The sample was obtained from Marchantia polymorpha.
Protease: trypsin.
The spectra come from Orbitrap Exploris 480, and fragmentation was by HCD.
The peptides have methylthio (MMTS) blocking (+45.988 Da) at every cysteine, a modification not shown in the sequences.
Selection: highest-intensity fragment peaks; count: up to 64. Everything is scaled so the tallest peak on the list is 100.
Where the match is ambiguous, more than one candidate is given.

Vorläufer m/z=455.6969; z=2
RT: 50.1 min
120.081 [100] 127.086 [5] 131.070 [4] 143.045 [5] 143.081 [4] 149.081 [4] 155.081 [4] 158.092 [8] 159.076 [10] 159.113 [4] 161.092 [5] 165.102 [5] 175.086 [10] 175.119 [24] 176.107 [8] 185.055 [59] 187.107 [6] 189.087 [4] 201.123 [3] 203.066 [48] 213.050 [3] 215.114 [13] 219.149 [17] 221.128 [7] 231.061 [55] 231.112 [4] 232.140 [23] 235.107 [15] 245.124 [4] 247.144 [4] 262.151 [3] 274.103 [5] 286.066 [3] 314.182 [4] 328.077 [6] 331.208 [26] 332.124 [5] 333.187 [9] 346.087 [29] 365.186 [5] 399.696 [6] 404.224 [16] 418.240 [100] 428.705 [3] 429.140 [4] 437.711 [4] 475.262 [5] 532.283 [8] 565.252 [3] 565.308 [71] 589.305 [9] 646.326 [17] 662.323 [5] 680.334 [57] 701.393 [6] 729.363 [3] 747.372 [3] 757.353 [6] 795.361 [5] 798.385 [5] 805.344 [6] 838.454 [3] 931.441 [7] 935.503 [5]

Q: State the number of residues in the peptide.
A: 8 residues long.

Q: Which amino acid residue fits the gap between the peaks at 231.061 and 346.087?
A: Between the peaks lies a gap of 115.026, matching aspartate (D), for which the residue mass is 115.027.

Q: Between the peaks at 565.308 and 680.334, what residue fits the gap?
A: The separation is 115.026, consistent with aspartate (D) at residue mass 115.027.

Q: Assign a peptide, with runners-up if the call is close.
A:
#1 DDDFSVGR - 0.99

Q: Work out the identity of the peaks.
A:
m/z 418.240: y4
m/z 120.081: imm(F)
m/z 565.308: y5
m/z 680.334: y6
m/z 231.061: b2
m/z 203.066: a2
m/z 346.087: b3
m/z 331.208: y3
m/z 175.119: y1
m/z 232.140: y2
m/z 235.107: internal FS
m/z 215.114: y2-NH3
m/z 158.092: y1-NH3
m/z 328.077: b3-H2O
m/z 187.107: internal SV
m/z 795.361: y7
m/z 662.323: y6-H2O
m/z 314.182: y3-NH3
m/z 159.113: internal SV-CO
m/z 213.050: b2-H2O

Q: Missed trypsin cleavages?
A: Zero missed sites.

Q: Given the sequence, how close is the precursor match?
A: Using the theoretical m/z of 455.6987, one obtains an error of -3.9 ppm.

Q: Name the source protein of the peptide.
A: Protein kinase domain-containing protein (AXG93_1847s1390, A0A176VIR0), residues 84 to 91.